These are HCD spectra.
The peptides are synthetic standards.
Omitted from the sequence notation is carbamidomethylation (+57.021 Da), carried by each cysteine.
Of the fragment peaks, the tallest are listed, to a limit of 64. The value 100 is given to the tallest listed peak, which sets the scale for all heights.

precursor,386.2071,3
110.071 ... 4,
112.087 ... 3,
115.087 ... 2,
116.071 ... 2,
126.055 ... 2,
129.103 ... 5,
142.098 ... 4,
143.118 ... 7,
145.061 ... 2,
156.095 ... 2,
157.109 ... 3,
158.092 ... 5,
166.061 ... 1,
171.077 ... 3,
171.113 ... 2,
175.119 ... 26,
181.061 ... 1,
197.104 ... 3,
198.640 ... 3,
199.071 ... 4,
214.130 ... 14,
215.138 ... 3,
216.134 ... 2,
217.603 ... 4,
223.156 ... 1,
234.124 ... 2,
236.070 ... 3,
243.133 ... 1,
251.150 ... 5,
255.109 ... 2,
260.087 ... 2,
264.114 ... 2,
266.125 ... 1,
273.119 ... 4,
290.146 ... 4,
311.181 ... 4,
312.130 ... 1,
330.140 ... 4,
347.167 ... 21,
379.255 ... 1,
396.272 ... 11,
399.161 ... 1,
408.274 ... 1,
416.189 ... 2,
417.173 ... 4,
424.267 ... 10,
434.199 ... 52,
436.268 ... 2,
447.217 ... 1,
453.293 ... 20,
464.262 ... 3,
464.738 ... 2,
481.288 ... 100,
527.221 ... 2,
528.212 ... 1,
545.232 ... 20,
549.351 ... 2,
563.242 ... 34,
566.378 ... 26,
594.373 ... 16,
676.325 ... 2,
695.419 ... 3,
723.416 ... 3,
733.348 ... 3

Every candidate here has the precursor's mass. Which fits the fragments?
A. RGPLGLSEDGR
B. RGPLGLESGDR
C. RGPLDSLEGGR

B
Count the b and y ions that match: 11 for A, 15 for B and 6 for C.

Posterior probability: 99%
Peaks accounted for: imm(R-NH3) at 112.087; internal LG-CO at 143.118; internal SG at 145.061; b3^2 at 156.095; y1-H2O at 157.109; y1-NH3 at 158.092; internal LG at 171.113; y1 at 175.119; b2-NH3 at 197.104; b2 at 214.130; internal LE-CO at 215.138; y4^2 at 217.603; internal LE at 243.133; internal SGD at 260.087; y2-NH3 at 273.119; y2 at 290.146; b3 at 311.181; y3-NH3 at 330.140; y3 at 347.167; a4 at 396.272; y4-H2O at 416.189; y4-NH3 at 417.173; b4 at 424.267; y4 at 434.199; a5 at 453.293; b5-NH3 at 464.262; b5 at 481.288; y5-H2O at 545.232; y5 at 563.242; a6 at 566.378; b6 at 594.373; y6 at 676.325; a7 at 695.419; b7 at 723.416; y7 at 733.348